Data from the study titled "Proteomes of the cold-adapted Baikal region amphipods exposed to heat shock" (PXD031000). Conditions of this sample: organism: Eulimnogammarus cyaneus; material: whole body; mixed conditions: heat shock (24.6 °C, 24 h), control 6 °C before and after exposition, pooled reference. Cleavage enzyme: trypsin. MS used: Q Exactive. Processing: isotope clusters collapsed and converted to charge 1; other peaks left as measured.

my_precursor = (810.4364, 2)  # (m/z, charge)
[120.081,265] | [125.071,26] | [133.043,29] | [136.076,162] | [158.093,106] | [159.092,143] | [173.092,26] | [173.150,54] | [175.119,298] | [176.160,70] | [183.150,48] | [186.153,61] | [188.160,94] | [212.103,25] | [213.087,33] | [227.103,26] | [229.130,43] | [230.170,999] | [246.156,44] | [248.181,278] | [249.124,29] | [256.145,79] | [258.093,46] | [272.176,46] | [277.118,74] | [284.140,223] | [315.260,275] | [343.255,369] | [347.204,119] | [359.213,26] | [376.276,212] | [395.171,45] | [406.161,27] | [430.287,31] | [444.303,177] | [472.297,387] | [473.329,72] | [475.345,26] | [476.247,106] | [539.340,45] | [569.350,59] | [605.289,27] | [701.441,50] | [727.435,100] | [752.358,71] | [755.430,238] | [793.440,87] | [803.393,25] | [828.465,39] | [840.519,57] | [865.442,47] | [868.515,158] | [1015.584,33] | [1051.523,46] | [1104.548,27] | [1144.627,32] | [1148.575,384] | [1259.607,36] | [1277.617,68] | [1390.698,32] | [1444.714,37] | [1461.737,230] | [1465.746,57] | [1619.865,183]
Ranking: {"(+229.16)-IEDIPAFQGSSAR": "65%"}
Peak assignments:
[120.081,265] "immonium F" | [125.071,26] "none" | [133.043,29] "none" | [136.076,162] "none" | [158.093,106] "y1-NH3" | [159.092,143] "none" | [173.092,26] "none" | [173.150,54] "none" | [175.119,298] "y1" | [176.160,70] "none" | [183.150,48] "none" | [186.153,61] "none" | [188.160,94] "none" | [212.103,25] "none" | [213.087,33] "none" | [227.103,26] "none" | [229.130,43] "y2-NH3" | [230.170,999] "intact tag" | [246.156,44] "y2" | [248.181,278] "none" | [249.124,29] "none" | [256.145,79] "none" | [258.093,46] "none" | [272.176,46] "none" | [277.118,74] "none" | [284.140,223] "none" | [315.260,275] "a1" | [343.255,369] "b1" | [347.204,119] "none" | [359.213,26] "none" | [376.276,212] "none" | [395.171,45] "none" | [406.161,27] "none" | [430.287,31] "none" | [444.303,177] "a2" | [472.297,387] "b2" | [473.329,72] "none" | [475.345,26] "none" | [476.247,106] "none" | [539.340,45] "none" | [569.350,59] "none" | [605.289,27] "y6" | [701.441,50] "none" | [727.435,100] "none" | [752.358,71] "y7" | [755.430,238] "none" | [793.440,87] "none" | [803.393,25] "none" | [828.465,39] "none" | [840.519,57] "none" | [865.442,47] "none" | [868.515,158] "b6" | [1015.584,33] "b7" | [1051.523,46] "none" | [1104.548,27] "none" | [1144.627,32] "none" | [1148.575,384] "y11" | [1259.607,36] "y12-H2O" | [1277.617,68] "y12" | [1390.698,32] "none" | [1444.714,37] "none" | [1461.737,230] "none" | [1465.746,57] "none" | [1619.865,183] "prec"